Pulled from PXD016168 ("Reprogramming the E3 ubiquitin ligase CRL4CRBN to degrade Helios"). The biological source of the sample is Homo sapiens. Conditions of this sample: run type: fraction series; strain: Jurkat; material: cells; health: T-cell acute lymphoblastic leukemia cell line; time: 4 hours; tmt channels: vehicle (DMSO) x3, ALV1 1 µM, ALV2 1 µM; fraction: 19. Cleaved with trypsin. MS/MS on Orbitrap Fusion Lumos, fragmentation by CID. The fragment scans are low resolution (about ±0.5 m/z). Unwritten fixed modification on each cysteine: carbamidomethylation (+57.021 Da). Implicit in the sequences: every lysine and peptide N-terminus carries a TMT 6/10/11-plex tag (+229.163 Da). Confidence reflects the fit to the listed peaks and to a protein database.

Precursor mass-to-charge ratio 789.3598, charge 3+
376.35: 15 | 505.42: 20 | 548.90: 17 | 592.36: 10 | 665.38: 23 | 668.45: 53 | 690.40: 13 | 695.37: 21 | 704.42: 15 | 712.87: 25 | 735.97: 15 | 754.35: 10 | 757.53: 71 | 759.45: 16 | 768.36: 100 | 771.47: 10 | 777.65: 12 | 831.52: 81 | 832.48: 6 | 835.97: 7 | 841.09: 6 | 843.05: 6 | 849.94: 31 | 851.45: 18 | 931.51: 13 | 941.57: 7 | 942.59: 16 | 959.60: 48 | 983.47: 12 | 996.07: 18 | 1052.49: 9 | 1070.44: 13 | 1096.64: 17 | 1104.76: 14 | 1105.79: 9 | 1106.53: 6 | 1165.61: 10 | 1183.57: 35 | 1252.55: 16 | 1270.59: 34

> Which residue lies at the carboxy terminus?
K, lysine.

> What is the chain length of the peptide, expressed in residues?
15 residues in total.

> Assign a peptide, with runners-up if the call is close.
CCDCSASLSHQYYEK
Conf.: near certain, 99%

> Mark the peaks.
768.36	b(11)²⁺
831.52	y(4)
668.45	y(3)
959.60	y(5)
1183.57	b(8) or y(7)
1270.59	b(9)
849.94	b(12)²⁺
665.38	b(3)
695.37	b(10)-H2O²⁺
505.42	y(2)
851.45	y(12)²⁺
996.07	b(14)²⁺
1096.64	y(6)
548.90	y(6)²⁺
942.59	y(5)-NH3
759.45	b(11)-H2O²⁺
1252.55	b(9)-H2O
704.42	b(10)²⁺
376.35	y(1)
931.51	b(13)²⁺
1070.44	b(7)
983.47	b(6)
1165.61	y(7)-H2O or b(8)-H2O
592.36	y(7)²⁺ or b(8)²⁺
771.47	y(11)²⁺
1052.49	b(7)-H2O
941.57	y(5)-H2O
832.48	y(4) M+1
841.09	b(12)-H2O²⁺

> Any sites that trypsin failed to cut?
Count: 0.

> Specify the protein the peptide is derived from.
LIM domain kinase 1 (LIMK1, P53667), residues 52 to 66.